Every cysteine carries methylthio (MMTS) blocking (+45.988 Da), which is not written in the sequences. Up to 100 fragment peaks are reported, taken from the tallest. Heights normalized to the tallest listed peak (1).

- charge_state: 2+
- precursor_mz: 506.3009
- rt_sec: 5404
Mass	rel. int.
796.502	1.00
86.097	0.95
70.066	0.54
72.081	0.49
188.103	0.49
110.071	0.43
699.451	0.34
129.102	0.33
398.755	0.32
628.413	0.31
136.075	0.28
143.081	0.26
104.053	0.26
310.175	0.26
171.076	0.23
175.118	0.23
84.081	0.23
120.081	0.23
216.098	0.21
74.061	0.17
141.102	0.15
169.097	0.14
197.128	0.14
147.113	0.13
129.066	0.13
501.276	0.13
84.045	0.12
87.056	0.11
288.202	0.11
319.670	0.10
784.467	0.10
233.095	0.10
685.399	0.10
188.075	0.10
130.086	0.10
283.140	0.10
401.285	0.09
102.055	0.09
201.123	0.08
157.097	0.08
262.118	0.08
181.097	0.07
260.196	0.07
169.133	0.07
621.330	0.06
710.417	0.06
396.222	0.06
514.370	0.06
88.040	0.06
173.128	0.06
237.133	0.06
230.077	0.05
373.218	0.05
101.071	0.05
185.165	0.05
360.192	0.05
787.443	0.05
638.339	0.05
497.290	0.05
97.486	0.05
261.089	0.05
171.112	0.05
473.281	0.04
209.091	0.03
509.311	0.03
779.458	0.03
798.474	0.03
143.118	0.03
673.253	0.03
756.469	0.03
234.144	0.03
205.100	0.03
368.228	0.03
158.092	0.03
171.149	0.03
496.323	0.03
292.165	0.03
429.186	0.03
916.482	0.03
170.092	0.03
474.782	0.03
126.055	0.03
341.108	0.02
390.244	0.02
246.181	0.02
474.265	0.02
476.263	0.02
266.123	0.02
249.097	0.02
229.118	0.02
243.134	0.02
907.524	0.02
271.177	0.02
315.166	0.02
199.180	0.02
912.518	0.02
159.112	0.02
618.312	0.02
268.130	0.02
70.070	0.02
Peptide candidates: {"NTPANILLR": "secure, 99%"}
Modifications: none; Molecular formula: C44H78N14O13; Theoretical neutral mass: 1010.5873 Da; Precursor mass error: -0.0 ppm; Intensity explained: 46%; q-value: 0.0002; Measured neutral mass: 1010.587 Da; Residues whose order the peaks leave open: N1-T2
Identified fragments:
ion	m/z
y1	175.118
y2	288.202
y3	401.285
y4	514.370
y5	628.413
y6	699.451
y7	796.502
y7^2	398.755
b2	216.098
y1-17	158.092
y2-17	271.177
y7-17^2	390.244
a1	87.056
a2	188.103
precursor-18^2	497.290
internal PA-28	141.102
internal PA	169.097
internal PAN	283.140
internal PANI	396.222
internal PANIL	509.311
imm(P)	70.066
imm(T)	74.061
imm(L/I)	86.097

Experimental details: The sample comes from Saccharomyces cerevisiae. Sample details: material: whole cell lysate, affinity pulldown eluate; medium: YPD; time: mid-exponential phase. Digest: trypsin. Source instrument: Q Exactive.